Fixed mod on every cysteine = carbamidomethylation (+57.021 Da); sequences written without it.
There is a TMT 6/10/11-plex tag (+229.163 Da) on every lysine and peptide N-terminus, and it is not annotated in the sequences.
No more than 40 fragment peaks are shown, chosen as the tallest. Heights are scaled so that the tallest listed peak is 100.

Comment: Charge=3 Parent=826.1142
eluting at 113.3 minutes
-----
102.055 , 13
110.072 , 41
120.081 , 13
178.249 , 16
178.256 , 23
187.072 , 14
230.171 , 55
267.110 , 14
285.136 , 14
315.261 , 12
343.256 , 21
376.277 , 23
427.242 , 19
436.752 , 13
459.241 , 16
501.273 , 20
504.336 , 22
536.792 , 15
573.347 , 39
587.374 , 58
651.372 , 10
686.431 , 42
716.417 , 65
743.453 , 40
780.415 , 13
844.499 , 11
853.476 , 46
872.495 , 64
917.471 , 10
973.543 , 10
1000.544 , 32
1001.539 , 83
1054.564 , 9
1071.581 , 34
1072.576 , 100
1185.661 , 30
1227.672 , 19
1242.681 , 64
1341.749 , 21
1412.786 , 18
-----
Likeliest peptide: LTELGEEALGVAFHEM[Oxidation]QK
ID confidence: high
Modifications: oxidation on M16
Molecular formula: C104[13C]8H180N24[15N]2O34S
Precursor mass error: +4.9 ppm
Source protein: Transcriptional regulator, MarR family (Dhaf_2017, B8FRD9)
Protein positions: 94-111
Protein's organism: Desulfitobacterium hafniense
Assigned peaks: 102.055 imm(E); 110.072 imm(H); 120.081 imm(F); 187.072 internal GE; 230.171 intact tag; 267.110 internal HE; 285.136 internal FH; 315.261 a1; 343.256 b1; 376.277 y1; 427.242 y5-CH4SO++; 459.241 y5++; 504.336 y2; 573.347 b3; 587.374 y3-CH4SO; 651.372 y3; 686.431 b4; 716.417 y4-CH4SO; 743.453 b5; 780.415 y4; 844.499 a6; 853.476 y5-CH4SO; 872.495 b6; 917.471 y5; 973.543 a7; 1000.544 y6-CH4SO; 1001.539 b7; 1054.564 b8-H2O; 1071.581 y7-CH4SO; 1072.576 b8; 1185.661 b9; 1227.672 y9-CH4SO; 1242.681 b10; 1341.749 b11; 1412.786 b12

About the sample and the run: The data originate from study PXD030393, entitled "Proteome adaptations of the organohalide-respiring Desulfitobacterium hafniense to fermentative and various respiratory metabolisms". Species of origin: Desulfitobacterium hafniense DCB-2. The sample: strain: DCB-2; material: cells; extract: OFF-Gel peptide fraction; fraction: 02. Proteolysis was carried out with trypsin. Run on Orbitrap Fusion Lumos, fragmented with HCD.